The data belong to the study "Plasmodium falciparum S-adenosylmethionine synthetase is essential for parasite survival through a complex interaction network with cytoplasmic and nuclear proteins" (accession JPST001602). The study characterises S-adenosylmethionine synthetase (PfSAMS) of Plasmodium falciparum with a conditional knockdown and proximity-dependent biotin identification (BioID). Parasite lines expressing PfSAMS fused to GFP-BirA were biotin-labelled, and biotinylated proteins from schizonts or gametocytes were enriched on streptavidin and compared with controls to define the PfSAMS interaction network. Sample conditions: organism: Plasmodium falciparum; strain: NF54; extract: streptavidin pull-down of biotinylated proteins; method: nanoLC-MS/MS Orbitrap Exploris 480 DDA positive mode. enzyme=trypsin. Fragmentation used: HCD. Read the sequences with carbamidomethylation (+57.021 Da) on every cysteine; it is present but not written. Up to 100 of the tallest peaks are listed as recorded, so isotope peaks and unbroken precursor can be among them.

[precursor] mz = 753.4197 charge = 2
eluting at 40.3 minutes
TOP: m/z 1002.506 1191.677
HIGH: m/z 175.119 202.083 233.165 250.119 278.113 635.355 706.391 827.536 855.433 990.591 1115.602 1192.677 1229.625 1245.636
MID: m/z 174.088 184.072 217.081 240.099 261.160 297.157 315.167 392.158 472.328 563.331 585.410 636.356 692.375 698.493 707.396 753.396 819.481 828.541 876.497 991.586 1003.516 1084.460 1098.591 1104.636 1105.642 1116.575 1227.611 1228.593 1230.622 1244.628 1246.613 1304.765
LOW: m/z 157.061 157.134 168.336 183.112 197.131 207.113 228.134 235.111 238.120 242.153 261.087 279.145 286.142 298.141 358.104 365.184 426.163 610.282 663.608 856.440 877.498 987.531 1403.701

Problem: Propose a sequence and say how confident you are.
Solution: NSISNYELLALIR - almost certain

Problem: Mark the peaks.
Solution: a2 at 174.088, y1 at 175.119, b2-H2O at 184.072, b2 at 202.083, b3-H2O at 297.157, b3-NH3 at 298.141, b3 at 315.167, y4 at 472.328, y5 at 585.410, y6 at 698.493, y7 at 827.536, y7 13C at 828.541, y8 at 990.591, y8 13C at 991.586, y9 at 1104.636, y9 13C at 1105.642, y10 at 1191.677, y10 13C at 1192.677, y11 at 1304.765
Probably co-isolated: NYNIFYEFIQR, charge 2, m/z 753.87; its peaks: b2 at 278.113, b3 at 392.158, y4 at 563.331, y5 at 692.375, y6 at 855.433, y7 at 1002.506